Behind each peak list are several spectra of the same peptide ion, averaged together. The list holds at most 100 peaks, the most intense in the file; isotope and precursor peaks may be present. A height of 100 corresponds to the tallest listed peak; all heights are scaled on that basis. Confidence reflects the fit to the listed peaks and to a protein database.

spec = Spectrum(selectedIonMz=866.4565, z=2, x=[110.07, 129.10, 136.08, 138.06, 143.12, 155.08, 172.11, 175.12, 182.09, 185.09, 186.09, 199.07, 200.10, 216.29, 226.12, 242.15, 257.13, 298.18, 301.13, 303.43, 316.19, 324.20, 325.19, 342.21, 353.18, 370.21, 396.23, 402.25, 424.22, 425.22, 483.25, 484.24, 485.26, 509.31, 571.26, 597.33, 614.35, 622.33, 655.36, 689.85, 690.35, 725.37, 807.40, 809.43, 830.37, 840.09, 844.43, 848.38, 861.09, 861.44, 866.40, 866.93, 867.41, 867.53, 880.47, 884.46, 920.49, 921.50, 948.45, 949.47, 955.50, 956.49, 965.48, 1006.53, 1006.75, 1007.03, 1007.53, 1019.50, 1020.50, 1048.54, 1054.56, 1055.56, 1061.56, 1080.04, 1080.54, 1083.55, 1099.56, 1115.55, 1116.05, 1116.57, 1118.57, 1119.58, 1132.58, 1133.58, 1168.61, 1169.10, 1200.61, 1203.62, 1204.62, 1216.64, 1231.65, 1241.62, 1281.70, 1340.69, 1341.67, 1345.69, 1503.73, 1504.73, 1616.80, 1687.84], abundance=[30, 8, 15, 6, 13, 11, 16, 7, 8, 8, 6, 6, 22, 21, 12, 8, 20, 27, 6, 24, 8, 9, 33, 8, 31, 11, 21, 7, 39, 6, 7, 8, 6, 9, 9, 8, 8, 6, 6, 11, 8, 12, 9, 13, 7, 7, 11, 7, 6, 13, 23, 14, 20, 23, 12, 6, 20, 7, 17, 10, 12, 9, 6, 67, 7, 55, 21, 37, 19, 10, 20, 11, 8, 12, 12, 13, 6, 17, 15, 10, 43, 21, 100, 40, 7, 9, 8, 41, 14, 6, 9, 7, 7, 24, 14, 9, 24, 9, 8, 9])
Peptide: TTLANIVANEM[Oxidation]GVNLR
Match confidence: 99%
PTMs: oxidation on M11
Theoretical neutral mass: 1730.8985 Da
Intensity explained: 21%
Bond coverage: 8 of 15
Source protein: Holliday junction branch migration complex subunit RuvB (ruvB, P0A812)
Protein positions: 69-84
Taxon: Escherichia coli
Residues the ladder does not order: T1-L3, N9-V13, N14-L15
Assignments: y1 175.12; y3 402.25; y8 948.45; y9 1019.50; y10 1118.57; y11 1231.65; y12 1345.69; b3 316.19; b6 614.35; y8-CH4SO 884.46; y9-CH4SO 955.50; y10-CH4SO 1054.56; y12-CH4SO 1281.70; b2-H2O 185.09; b3-H2O 298.18; b5-H2O 483.25; b5-NH3 484.24; b6-NH3 597.33; y8+i 949.47; y9-CH4SO+i 956.49; y9+i 1020.50; y10-CH4SO+i 1055.56; y10+i 1119.58

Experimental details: The biological material was derived from Escherichia coli. These are HCD spectra.